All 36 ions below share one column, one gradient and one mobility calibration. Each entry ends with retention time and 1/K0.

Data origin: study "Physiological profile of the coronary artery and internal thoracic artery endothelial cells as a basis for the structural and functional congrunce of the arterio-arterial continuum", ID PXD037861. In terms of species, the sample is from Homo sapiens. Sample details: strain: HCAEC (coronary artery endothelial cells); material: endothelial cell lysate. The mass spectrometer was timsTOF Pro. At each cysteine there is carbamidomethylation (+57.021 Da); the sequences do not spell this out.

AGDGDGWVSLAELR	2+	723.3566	32.1	1.020
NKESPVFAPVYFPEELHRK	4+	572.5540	25.6	0.859
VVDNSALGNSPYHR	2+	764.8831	12.4	1.063
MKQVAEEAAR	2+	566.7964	7.3	0.913
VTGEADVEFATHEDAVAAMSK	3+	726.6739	24.0	1.036
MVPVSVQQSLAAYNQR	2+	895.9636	26.4	1.130
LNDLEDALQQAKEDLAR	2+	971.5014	35.2	1.262
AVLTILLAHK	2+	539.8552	27.1	0.924
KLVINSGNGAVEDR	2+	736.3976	12.2	1.024
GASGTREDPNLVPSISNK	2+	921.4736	16.6	1.153
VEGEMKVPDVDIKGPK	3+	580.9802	19.4	0.883
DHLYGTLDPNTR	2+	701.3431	15.7	1.000
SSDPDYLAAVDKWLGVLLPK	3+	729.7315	47.0	0.908
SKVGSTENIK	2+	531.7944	6.8	0.877
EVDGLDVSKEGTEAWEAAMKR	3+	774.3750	29.2	1.059
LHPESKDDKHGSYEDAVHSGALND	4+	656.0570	11.4	0.922
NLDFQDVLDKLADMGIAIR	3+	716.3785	47.0	0.990
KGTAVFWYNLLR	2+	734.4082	34.7	1.048
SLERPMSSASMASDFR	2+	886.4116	19.7	1.151
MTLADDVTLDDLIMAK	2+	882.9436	39.7	1.158
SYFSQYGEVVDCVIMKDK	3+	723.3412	35.4	1.012
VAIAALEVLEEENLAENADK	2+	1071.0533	38.4	1.242
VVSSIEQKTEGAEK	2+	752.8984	9.3	1.049
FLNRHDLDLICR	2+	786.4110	22.2	1.095
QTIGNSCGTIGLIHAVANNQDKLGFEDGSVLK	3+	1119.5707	33.4	1.137
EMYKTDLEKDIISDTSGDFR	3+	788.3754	28.6	0.951
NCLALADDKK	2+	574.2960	10.0	0.948
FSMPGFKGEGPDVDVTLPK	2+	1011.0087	31.5	1.192
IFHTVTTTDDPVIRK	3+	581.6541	15.6	0.869
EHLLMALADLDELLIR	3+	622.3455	46.7	0.882
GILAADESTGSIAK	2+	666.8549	17.3	0.987
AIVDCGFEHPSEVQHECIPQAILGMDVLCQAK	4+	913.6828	36.3	1.140
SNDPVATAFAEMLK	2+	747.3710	39.1	1.038
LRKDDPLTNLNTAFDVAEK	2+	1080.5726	27.5	1.269
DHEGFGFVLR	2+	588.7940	25.5	0.935
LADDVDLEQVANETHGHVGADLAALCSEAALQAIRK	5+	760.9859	36.6	1.075